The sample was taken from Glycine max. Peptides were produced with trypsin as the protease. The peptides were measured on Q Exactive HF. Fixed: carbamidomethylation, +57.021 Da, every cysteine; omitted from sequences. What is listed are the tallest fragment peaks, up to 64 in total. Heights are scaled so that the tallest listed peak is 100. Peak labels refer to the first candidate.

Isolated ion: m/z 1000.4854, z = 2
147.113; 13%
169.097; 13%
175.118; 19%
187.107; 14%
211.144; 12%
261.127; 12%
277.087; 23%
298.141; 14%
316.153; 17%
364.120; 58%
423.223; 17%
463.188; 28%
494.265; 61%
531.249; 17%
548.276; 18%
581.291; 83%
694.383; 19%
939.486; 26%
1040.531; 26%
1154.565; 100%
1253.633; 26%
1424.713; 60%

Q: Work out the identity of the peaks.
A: 147.113 is y1 +K, 423.223 is y3 +FE, 494.265 is y4 +A, 581.291 is y5 +S, 694.383 is y6 +L, 939.486 is y9 +SSA, 1040.531 is y10 +T, 1154.565 is y11 +N, 1253.633 is y12 +V, 1424.713 is y14 +GN, 187.107 is b2 +VS, 316.153 is b3 +E, 463.188 is b4 +M[+15.9949], 169.097 is b2-H2O, 298.141 is b3-H2O, 261.127 is internal M[+15.9949]L, 277.087 is internal EM[+15.9949], 364.120 is internal SEM[+15.9949]

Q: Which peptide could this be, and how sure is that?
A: VSEM[+15.9949]LGNVNTSSALSAFEK [very high, 99%]

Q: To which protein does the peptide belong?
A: Membrane-associated 30 kDa protein, chloroplastic (LOC100781742, A0A0R0H2I0), residues 216 to 234 (shared; other genes: 3).

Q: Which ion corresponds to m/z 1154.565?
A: The signal at m/z 1154.565 corresponds to y11, namely the last 11 residues (NTSSALSAFEK), charge 1+.

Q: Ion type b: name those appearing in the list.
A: b2, b3 and b4.

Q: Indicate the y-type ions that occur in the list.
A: y1, y3, y4, y5, y6, y9, y10, y11, y12 and y14.